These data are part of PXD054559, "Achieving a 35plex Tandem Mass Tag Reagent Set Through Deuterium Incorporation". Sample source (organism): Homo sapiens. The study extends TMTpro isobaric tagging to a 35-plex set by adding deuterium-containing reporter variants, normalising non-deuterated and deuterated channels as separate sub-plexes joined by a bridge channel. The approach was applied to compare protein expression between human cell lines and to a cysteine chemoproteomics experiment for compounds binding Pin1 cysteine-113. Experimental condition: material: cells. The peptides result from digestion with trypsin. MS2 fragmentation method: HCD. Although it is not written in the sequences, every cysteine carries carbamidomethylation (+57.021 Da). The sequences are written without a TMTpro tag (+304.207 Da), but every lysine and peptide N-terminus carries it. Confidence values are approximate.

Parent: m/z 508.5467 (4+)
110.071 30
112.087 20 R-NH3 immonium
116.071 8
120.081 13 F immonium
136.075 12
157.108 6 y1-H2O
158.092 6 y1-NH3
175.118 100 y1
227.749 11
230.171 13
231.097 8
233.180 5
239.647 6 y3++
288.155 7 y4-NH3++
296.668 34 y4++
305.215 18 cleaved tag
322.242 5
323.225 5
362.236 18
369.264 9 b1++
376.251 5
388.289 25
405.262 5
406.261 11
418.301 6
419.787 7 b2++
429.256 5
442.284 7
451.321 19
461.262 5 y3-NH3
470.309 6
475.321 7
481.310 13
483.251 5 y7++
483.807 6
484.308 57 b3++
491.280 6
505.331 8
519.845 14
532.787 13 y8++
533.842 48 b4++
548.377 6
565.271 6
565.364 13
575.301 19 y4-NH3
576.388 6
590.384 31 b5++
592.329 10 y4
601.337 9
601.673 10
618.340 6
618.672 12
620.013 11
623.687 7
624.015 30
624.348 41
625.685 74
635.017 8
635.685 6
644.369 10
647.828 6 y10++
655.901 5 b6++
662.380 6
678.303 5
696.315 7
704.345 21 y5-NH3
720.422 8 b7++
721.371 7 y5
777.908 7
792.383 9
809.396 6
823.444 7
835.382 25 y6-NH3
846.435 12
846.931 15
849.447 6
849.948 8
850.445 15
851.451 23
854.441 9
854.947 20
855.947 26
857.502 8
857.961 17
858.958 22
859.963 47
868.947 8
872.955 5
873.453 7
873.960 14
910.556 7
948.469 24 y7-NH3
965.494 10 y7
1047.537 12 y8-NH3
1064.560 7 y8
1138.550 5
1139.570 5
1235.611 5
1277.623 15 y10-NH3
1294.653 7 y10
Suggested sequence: KTEVLMENFRR - firm
Mods: only the fixed ones; Molecular formula: C77[13C]14H153N21[15N]4O24S; Monoisotopic mass: 2030.1592 Da; Matched intensity: 40%; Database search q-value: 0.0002; Neutral mass: 2030.158 Da